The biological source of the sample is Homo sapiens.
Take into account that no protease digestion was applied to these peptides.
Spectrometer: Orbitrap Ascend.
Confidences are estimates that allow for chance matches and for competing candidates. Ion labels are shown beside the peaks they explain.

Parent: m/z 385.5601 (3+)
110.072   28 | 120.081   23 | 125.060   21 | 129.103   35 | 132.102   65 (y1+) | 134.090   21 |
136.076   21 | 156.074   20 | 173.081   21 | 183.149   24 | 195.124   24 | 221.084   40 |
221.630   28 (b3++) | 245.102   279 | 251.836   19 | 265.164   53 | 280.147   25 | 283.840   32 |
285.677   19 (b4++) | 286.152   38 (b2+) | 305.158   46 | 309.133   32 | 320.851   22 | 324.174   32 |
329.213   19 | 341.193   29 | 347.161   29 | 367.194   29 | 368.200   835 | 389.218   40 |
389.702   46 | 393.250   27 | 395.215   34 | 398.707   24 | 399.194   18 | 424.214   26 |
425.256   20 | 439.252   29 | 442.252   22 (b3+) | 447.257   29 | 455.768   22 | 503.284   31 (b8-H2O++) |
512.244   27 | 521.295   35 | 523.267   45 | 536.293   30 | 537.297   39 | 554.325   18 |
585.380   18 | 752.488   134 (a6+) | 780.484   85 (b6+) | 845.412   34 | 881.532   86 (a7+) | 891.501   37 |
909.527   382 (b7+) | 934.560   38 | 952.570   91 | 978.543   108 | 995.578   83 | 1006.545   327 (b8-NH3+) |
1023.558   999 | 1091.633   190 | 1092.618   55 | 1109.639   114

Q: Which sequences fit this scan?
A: RERKPLENL
Conf.: 0.99

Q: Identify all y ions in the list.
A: y1.